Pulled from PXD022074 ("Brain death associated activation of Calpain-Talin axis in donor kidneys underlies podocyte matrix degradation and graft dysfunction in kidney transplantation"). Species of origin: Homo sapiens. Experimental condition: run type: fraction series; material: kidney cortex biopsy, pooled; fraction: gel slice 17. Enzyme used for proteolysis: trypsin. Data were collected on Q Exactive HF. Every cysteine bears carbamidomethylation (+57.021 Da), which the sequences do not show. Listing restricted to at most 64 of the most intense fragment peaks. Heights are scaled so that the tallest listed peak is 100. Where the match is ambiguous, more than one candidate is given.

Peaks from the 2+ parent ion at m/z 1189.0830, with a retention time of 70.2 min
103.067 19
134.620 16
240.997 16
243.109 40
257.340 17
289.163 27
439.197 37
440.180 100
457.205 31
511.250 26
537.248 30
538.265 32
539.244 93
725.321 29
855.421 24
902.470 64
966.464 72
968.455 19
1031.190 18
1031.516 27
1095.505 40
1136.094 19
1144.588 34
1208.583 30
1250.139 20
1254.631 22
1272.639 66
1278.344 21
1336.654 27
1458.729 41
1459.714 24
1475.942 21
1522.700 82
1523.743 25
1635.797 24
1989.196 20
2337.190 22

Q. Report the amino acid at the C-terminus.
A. R, arginine.

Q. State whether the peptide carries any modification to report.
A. Yes. On the peptide: oxidation on M18.

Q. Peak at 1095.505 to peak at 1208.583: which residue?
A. The observed gap, 113.078, agrees with the residue mass of leucine or isoleucine (L/I), 113.084.

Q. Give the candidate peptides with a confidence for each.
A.
  QNVDVWLWQLEGSSVVTM[+15.9949]GGR, probability 0.99

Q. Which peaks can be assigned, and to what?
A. 243.109 = b2 | 289.163 = y3 | 439.197 = b4-H2O | 440.180 = b4-NH3 | 457.205 = b4 | 537.248 = y5 | 538.265 = b5-H2O | 539.244 = b5-NH3 | 725.321 = b6-NH3 | 855.421 = b7 | 902.470 = y10-CH4SO | 966.464 = y10 | 1031.516 = y11-CH4SO | 1095.505 = y11 | 1144.588 = y12-CH4SO | 1208.583 = y12 | 1336.654 = y13 | 1458.729 = y14-CH4SO | 1635.797 = y15

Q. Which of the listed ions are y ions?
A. y3, y5, y10, y11, y12, y13 and y15.

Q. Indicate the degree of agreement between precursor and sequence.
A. Expected m/z 1189.0839; deviation -0.7 ppm.